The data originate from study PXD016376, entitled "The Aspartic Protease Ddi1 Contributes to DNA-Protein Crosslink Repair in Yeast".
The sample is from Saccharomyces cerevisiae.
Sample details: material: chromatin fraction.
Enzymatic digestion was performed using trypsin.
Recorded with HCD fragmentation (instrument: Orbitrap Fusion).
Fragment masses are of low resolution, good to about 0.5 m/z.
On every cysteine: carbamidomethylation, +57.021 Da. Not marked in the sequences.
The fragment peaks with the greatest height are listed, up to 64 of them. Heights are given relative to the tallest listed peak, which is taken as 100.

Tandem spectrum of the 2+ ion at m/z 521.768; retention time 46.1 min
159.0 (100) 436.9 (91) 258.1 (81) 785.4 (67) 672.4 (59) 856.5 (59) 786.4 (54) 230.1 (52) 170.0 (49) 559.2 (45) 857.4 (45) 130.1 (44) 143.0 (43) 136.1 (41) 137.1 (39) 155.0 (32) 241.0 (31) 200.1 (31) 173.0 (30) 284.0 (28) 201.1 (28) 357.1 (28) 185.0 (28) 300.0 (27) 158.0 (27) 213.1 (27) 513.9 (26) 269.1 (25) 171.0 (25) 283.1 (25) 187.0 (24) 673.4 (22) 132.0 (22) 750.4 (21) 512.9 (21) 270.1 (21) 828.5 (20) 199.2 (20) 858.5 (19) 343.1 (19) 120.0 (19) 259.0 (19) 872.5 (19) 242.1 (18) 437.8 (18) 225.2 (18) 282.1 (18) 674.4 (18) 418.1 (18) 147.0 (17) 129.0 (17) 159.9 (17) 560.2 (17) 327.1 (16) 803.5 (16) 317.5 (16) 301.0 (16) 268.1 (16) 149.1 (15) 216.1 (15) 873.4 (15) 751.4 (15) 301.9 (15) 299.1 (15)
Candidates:
1. WALLSDSDK[+8.0142] | 99%
Formula: C40[13C]6H71N9[15N]2O16
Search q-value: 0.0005
Protein: Importin subunit beta-2 (KAP104, P38217)
Location: 595-603
Taxon: Saccharomyces cerevisiae
Annotation: {"b2": 258.1, "y7": 785.4, "y6": 672.4, "y8": 856.5, "a2": 230.1, "y5": 559.2, "y1": 155.0, "y3": 357.1, "y6 isotope": 673.4, "prec-18^2": 512.9, "a3": 343.1, "y5 isotope": 560.2}